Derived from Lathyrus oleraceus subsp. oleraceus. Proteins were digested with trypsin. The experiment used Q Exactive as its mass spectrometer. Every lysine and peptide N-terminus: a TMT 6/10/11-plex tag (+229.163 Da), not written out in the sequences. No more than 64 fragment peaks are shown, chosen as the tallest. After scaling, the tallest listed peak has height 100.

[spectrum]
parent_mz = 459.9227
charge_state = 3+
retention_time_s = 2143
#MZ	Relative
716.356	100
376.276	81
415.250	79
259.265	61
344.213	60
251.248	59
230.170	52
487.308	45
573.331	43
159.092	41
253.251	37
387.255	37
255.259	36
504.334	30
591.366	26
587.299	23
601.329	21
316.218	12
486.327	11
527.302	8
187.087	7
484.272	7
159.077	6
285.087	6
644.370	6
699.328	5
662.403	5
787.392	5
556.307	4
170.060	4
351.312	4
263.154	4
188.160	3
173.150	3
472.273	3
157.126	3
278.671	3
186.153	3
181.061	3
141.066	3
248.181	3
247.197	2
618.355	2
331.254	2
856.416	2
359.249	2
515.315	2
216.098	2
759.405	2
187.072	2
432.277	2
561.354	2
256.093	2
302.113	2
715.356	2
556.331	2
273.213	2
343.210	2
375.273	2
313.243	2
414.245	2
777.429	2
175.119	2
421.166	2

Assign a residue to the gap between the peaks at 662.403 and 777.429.
It works out to 115.026, which fits aspartate (D) (residue mass 115.027).

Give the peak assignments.
376.28 y1 +K, 504.33 y2 +Q, 591.37 y3 +S, 662.40 y4 +A, 777.43 y5 +D, 344.21 b1 +N, 415.25 b2 +A, 601.33 b3 +W, 716.36 b4 +D, 787.39 b5 +A, 359.25 y1-NH3, 486.33 y2-H2O, 487.31 y2-NH3, 699.33 b4-NH3, 856.42 b6-H2O, 316.22 a1, 387.26 a2, 573.33 a3, 141.07 AS-H2O internal, 159.08 AS internal, 187.07 DA internal, 216.10 SQ internal, 302.11 WD internal, 159.09 Imm-W, 230.17 intact tag

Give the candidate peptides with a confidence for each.
NAWDASQK
Posterior probability: 99%
Other candidates: -